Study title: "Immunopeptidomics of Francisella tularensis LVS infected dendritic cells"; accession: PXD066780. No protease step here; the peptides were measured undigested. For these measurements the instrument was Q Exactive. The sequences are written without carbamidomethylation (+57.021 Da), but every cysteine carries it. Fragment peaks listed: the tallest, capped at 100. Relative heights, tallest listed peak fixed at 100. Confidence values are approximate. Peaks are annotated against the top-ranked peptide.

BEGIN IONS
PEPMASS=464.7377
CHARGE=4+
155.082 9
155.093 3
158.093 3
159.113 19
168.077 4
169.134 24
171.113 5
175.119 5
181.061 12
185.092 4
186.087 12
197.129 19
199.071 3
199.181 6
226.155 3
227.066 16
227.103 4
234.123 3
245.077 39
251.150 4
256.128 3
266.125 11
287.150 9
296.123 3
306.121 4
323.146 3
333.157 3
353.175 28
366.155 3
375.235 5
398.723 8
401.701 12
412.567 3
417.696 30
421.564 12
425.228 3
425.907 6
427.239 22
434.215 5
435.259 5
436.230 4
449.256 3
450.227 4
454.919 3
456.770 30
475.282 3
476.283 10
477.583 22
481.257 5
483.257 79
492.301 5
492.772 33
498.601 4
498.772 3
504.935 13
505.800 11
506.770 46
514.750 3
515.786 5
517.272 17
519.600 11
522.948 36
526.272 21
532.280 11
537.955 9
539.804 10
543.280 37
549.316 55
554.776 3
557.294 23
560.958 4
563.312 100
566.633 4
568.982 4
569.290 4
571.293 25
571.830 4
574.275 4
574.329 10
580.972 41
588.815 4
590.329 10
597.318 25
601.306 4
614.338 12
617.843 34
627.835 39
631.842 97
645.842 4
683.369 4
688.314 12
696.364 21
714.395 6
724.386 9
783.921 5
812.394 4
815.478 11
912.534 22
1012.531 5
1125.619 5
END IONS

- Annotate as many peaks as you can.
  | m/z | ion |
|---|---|
| 366.155 | y6 2+ |
| 580.972 | y14 3+ |
| 353.175 | b5 2+ |
| 401.701 | b6 2+ |
| 450.227 | b7 2+ |
| 1012.531 | b8 |
| 506.770 | b8 2+ |
| 1125.619 | b9 |
| 563.312 | b9 2+ |
| 631.842 | b10 2+ |
| 421.564 | b10 3+ |
| 724.386 | b12 2+ |
| 483.257 | b12 3+ |
| 532.280 | b13 3+ |
| 245.077 | y2-NH3 |
| 574.275 | b4-NH3 |
| 287.150 | b4-H2O 2+ |
| 688.314 | b5-NH3 |
| 323.146 | int HQG |
| 333.157 | int QGF |
| 434.215 | int RYN |
| 436.230 | int IHQG |

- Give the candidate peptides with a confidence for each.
  * DRRYNPPIIHQGFQD - 99%